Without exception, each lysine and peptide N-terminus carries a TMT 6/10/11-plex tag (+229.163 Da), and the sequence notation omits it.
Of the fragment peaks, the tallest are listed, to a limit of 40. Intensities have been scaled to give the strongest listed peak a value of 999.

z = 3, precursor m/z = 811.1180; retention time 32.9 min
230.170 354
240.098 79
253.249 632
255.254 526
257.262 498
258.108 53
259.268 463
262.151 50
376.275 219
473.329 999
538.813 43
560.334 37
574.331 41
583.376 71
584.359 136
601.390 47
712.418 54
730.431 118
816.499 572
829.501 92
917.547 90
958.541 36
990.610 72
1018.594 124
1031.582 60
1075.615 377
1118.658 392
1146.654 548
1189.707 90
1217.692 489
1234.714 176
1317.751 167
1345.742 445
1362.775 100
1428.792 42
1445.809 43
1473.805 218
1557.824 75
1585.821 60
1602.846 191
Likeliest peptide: NKDTTGAAQQEVEQPK
Confidence: 99%
Formula: C95[13C]12H178N25[15N]3O35 | Error: -0.1 ppm | Cleavages seen: 13 of 15 | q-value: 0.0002 | Measured neutral mass: 2430.332 Da
Ions assigned:
- whole tag, 230.170
- internal-QE-H2O, 240.098
- internal-QE, 258.108
- y1, 376.275
- y2, 473.329
- y3-H2O, 583.376
- y3-NH3, 584.359
- y3, 601.390
- y4-H2O, 712.418
- y4, 730.431
- b3, 816.499
- y5, 829.501
- b4, 917.547
- y6, 958.541
- b5, 1018.594
- b6, 1075.615
- a7, 1118.658
- b7, 1146.654
- b8, 1217.692
- a9, 1317.751
- b9, 1345.742
- a10, 1445.809
- b10, 1473.805
- b11-NH3, 1585.821
- b11, 1602.846

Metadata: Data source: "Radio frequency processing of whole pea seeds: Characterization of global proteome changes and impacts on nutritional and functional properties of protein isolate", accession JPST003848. Material from Lathyrus oleraceus subsp. oleraceus was analysed. Sample conditions: material: seed protein isolate. Protein digestion was performed with trypsin. The instrument used was Q Exactive.